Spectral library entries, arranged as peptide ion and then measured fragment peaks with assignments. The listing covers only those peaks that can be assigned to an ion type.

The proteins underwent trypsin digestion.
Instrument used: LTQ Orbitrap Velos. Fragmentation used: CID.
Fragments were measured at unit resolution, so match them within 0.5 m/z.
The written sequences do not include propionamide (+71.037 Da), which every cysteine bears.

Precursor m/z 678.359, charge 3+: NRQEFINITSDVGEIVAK
430.30	12	y4
508.34	62	b8^2
509.95	11	y10^2
528.27	11	b4
550.04	26	b9-H2O^2
558.95	81	b9^2
566.57	10	y11^2
593.42	27	b10-H2O^2
616.35	81	y6
617.38	9	y6+i
623.33	11	y12^2
659.96	64	b11^2
709.49	70	b12^2
715.50	21	y7
738.06	18	b13^2
788.49	28	b6
802.56	37	b14^2
830.49	28	y8
859.17	51	b15^2
902.46	38	b7
908.66	100	b16^2
917.50	66	y9
918.52	14	y9+i
944.28	48	b17^2
1015.52	20	b8
1018.55	67	y10
1019.56	15	y10+i
Chance of being right: 99%

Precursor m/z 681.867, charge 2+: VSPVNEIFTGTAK
477.33	2	y5
589.01	100	y11^2
624.33	4	y6
632.37	3	y12^2
673.10	7	precursor-H2O^2
737.47	3	y7
738.51	1	y7+i
739.45	1	b7
886.49	1	b8
980.56	5	y9
981.65	2	y9+i
1176.68	4	y11
1177.68	2	y11+i
Chance of being right: 99%

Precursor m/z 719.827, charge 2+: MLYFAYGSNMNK
593.19	31	y5
597.93	64	y10^2
626.34	50	b5
650.42	100	y6
789.40	58	b6
884.48	80	y8
1031.54	75	y9
1194.55	71	y10
Chance of being right: 99%